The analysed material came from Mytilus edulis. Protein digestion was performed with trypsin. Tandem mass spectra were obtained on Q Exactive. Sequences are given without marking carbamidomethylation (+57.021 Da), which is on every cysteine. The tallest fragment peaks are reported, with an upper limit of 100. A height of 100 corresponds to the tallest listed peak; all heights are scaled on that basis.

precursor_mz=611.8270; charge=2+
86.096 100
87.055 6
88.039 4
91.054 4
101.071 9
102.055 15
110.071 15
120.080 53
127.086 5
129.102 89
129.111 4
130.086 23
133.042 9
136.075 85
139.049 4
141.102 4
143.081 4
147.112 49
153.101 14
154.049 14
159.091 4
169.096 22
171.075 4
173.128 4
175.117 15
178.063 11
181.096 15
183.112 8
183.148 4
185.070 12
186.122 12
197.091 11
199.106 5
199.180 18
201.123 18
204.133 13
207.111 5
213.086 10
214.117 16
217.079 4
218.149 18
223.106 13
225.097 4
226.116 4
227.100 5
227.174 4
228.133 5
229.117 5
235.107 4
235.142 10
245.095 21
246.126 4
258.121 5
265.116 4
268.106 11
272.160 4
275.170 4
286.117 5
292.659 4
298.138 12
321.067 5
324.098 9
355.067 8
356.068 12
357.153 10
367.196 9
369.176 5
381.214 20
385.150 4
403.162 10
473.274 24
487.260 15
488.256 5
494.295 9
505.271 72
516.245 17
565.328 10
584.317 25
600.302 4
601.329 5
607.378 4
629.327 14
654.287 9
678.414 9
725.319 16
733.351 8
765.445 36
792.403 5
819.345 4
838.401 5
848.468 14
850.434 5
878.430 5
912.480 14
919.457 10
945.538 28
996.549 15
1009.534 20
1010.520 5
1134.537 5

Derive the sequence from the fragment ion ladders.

A precursor at m/z 611.8270 with charge 2+ means a neutral mass of 1221.639 Da.

From the C-terminus, the y series, with water plus one proton (19.018) as its origin:
y1 147.112: +128.094 = K
y2 218.149: +71.037 = A
y3 381.214: +163.065 = Y
y4 494.295: +113.081 = L/I
y5 607.378: +113.083 = L/I
y6 678.414: +71.036 = A
y7 765.445: +87.031 = S
y8 912.480: +147.035 = M(+15.99)
y9 1009.534: +97.054 = P
Whole peptide (MH+) minus the last y ion: 213.11 = possibly G + R, or N + V (order not shown)

The steps fix [gap 213.11]PM[+15.9949]SALLYAK, where a mass stands for residues that they leave open. L = Leu or Ile.

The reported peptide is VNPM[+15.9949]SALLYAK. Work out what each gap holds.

VN accounts for the 213.11 gap (calc. 213.111).
The peptide's calculated mass is 1221.643 Da.

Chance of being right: 99%
Peaks accounted for: 147.112 = y1, 218.149 = y2, 381.214 = y3, 494.295 = y4, 607.378 = y5, 678.414 = y6, 765.445 = y7, 912.480 = y8, 1009.534 = y9, 505.271 = y9²⁺, 214.117 = b2, 129.102 = y1-H2O, 130.086 = y1-NH3, 201.123 = y2-NH3, 945.538 = y9-CH4SO, 473.274 = y9-CH4SO²⁺, 197.091 = b2-NH3, 186.122 = a2, 272.160 = internal SAL, 403.162 = internal PM[+15.9949]SA, 516.245 = internal PM[+15.9949]SAL, 629.327 = internal PM[+15.9949]SALL, 86.096 = imm(L/I), 87.055 = imm(N), 136.075 = imm(Y)